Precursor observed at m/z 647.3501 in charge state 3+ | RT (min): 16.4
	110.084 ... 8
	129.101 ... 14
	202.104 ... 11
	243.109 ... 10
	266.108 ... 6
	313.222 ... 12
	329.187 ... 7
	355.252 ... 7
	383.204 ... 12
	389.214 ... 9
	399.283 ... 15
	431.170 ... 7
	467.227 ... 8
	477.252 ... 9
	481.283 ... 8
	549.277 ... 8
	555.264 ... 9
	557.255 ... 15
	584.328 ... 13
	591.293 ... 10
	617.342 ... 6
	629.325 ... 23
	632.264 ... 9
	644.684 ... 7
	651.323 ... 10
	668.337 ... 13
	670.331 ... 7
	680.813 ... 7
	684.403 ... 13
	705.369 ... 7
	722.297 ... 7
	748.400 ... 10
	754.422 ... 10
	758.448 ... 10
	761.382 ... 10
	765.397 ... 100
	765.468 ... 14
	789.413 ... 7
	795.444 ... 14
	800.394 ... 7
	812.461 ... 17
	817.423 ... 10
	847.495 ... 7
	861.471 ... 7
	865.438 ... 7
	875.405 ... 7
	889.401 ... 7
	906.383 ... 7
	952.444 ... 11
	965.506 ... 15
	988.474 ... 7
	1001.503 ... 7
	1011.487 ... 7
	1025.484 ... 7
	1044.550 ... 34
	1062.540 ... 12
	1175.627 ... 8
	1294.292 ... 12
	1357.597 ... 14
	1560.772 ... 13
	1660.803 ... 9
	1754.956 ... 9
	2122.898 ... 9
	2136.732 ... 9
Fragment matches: y5 = 668.337; y6 +P = 765.397; y6 2+ = 383.204; y8 +SI = 965.506; b6 = 684.403; b7 +Q = 812.461; b9 +YS = 1062.540; b10 +I = 1175.627; y5-NH3 = 651.323; y7-NH3 = 861.471; b7-NH3 = 795.444; b9-H2O = 1044.550
Peptide matches:
#1 NLKTLNQYSIPEINHR (good, 90%)
Elemental formula: C85H138N26O26; Calculated mass: 1939.0276 Da; Precursor mass error: +0.5 ppm; Explained intensity: 34%; Bonds covered: 6 of 15; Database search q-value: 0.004; Source protein: Carbohydrate sulfotransferase 11 (CHST11, Q9NPF2); Taxon: Homo sapiens; Measured neutral mass: 1939.028 Da; Order not fixed by the main ion series: N1-N6, E12-R16

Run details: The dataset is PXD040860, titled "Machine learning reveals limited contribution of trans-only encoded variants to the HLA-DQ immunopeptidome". The sample is from Homo sapiens. The experiment did not involve protease digestion of the sample. Tandem mass spectra were obtained on TripleTOF 5600.